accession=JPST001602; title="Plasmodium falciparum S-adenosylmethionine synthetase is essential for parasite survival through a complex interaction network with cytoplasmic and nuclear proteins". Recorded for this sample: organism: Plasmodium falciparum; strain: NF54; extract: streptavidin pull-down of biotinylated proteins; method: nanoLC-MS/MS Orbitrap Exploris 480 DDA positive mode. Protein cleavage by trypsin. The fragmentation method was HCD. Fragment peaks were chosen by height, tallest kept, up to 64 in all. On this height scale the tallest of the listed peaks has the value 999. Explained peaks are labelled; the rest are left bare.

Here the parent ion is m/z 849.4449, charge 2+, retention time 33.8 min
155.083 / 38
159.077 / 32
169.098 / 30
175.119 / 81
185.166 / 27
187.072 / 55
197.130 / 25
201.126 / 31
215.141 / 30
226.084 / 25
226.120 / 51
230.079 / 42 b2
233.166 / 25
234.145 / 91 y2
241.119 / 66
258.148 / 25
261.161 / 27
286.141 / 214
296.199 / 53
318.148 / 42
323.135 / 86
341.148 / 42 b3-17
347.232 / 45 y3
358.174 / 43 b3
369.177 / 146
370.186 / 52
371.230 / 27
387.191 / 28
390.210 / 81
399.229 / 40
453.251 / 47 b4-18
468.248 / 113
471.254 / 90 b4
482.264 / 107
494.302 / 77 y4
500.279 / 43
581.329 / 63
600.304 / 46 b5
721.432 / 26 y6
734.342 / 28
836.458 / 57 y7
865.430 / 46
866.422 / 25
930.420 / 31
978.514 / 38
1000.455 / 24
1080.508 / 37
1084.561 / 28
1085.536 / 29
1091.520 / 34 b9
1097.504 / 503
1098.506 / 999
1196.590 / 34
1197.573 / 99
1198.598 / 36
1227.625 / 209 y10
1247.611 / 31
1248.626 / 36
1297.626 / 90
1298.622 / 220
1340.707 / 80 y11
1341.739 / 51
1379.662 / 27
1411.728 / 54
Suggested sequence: DNKIEYVDNIFLSK
How sure: 99%
PTMs: none
Precursor mass error: +4.7 ppm
Share of listed intensity explained: 18%
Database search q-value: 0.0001
Precursor neutral mass: 1696.875 Da
Order not fixed by the main ion series: D1-N2, Y6-V7, S13-K14